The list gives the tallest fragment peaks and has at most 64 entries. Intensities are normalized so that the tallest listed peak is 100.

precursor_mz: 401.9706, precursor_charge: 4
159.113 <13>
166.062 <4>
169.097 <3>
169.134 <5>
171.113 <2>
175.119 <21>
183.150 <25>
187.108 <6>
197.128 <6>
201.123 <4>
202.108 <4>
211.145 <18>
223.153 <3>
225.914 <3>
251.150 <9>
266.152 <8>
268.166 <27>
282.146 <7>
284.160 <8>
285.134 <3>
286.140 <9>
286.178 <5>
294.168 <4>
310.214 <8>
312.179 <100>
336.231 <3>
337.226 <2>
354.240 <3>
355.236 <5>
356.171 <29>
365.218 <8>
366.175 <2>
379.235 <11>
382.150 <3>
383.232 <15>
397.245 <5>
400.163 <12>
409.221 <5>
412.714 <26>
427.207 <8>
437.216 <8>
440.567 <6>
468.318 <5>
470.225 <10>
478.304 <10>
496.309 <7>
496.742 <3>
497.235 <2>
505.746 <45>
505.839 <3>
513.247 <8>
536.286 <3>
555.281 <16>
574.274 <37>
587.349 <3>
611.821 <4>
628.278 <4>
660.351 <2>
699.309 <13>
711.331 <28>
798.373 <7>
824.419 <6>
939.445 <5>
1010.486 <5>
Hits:
1. VSVPLVADIHFDHR [very high]
Mods: none
Calculated monoisotopic mass: 1603.8471 Da
Matched intensity: 88%
Backbone bonds with an ion: 12 of 13
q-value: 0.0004
Residues whose order the peaks leave open: V1-S2
Assignments:
y1	175.119
y2	312.179
y3	427.207
y4	574.274
y5	711.331
y5(2+)	356.171
y6	824.419
y6(2+)	412.714
y7	939.445
y7(2+)	470.225
y8	1010.486
y8(2+)	505.746
y9(2+)	555.281
y10(2+)	611.821
y11(2+)	660.351
y11(3+)	440.567
b2	187.108
b3	286.178
b4	383.232
b5	496.309
y2-18	294.168
y8-18(2+)	496.742
y8-17(2+)	497.235
b2-18	169.097
b3-18	268.166
b4-18	365.218
b5-18	478.304
a2	159.113
a4	355.236
a5	468.318
internal VP-28	169.134
internal VA	171.113
internal PL-28	183.150
internal VP	197.128
internal PL	211.145
internal IH	251.150
internal SVP-18	266.152
internal SVP	284.160
internal HF	285.134
internal VAD	286.140
internal VPL	310.214
internal DIH	366.175
internal SVPL	397.245
internal HFD	400.163
internal ADIH	437.216
internal DIHF	513.247

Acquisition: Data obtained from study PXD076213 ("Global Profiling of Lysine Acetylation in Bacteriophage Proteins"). Proteolysis: trypsin. The spectra come from Q Exactive HF, and fragmentation was by HCD.